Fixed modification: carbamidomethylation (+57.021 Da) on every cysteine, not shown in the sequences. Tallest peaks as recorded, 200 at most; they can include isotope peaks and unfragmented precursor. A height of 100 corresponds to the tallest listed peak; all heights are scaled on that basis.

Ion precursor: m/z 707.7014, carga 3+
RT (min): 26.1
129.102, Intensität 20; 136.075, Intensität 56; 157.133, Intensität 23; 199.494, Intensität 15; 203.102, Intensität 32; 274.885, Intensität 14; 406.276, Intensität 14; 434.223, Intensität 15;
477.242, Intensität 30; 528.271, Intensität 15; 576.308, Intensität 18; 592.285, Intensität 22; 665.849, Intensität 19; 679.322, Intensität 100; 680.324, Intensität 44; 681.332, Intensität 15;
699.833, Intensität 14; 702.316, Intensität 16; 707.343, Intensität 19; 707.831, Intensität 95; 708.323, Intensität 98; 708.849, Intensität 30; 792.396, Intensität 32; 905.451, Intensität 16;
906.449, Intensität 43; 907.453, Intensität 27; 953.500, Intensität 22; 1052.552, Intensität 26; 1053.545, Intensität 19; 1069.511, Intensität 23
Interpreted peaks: 434.223 = y4 | 592.285 = y6 | 679.322 = y7 | 792.396 = y8 | 906.449 = y9 | 1069.511 = y10 | 528.271 = b5 | 953.500 = b9 | 1052.552 = b10 | 129.102 = y1-H2O | 157.133 = a2 | 136.075 = Y immonium | 680.324 = y7 M+1 | 681.332 = y7 M+2 | 907.453 = y9 M+1
Sequence: LAQSQKPAEVYNISASSAEK
Posterior probability: 90%
Elemental formula: C91H149N25O33; Intensity explained: 52%; Cleavages seen: 8 of 19; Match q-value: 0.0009; Protein: NAD(P)-binding domain-containing protein (rml-5, Q95XM5); Protein positions: 185-204; Taxon: Caenorhabditis elegans; Order not shown by the fragments: L1-Q5, K6-E9, A15-S16, S17-K20

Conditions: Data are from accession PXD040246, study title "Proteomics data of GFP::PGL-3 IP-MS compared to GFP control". The biological material was derived from Caenorhabditis elegans. Experimental condition: material: embryos; treatment: heat stress (26 °C); extract: GFP-Trap immunoprecipitation. The protein sample was treated with trypsin for digestion. Mass spectrometer: Orbitrap Exploris 480. Fragmentation method: HCD.